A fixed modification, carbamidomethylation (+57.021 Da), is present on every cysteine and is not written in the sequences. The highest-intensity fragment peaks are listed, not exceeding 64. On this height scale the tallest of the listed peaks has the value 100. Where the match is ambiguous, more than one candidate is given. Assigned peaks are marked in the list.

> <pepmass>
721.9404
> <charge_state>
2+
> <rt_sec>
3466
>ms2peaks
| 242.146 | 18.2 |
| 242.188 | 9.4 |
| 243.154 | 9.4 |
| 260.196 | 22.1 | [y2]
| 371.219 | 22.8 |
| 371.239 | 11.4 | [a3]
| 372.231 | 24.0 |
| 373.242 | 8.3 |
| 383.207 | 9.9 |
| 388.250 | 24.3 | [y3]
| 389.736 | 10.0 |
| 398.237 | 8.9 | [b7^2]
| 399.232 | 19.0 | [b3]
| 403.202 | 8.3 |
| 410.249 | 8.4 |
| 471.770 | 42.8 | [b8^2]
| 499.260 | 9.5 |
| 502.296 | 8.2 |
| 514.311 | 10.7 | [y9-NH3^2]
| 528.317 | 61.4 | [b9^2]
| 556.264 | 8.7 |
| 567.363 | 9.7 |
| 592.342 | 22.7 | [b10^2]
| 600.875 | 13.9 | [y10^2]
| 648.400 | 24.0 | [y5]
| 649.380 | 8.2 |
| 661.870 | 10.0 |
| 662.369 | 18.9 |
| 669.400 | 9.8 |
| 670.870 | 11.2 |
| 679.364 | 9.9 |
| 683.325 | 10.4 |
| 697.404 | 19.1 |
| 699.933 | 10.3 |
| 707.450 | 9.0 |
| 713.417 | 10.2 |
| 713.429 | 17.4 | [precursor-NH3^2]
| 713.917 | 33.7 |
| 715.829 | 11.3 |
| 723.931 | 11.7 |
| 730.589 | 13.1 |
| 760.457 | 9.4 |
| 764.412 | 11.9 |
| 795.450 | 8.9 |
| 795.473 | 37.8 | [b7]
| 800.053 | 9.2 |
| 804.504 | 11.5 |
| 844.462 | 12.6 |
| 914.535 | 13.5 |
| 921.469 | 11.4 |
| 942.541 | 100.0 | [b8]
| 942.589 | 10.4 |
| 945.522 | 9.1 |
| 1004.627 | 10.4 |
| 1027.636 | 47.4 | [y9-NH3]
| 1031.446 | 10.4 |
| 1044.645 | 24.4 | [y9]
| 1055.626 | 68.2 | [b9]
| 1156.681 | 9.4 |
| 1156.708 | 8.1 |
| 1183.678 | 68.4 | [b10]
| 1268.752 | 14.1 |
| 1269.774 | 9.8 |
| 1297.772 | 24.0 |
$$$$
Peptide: IERPVTVFLQLK [0.95]
Chemical formula: C68H115N17O17
Calculated monoisotopic mass: 1441.8657 Da
Intensity explained: 53%
Bond coverage: 6 of 11
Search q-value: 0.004
Protein match: Nuclear factor NF-kappa-B p100 subunit (NFKB2, Q00653)
Species: Homo sapiens
Neutral mass: 1441.866 Da
Order not fixed by the main ion series: I1-E2, P4-V7, L11-K12

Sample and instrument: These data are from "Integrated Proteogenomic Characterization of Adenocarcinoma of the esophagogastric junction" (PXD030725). Derived from Homo sapiens. Conditions of this sample: material: esophagogastric junction tissue. Digested with trypsin. MS used: autoflex.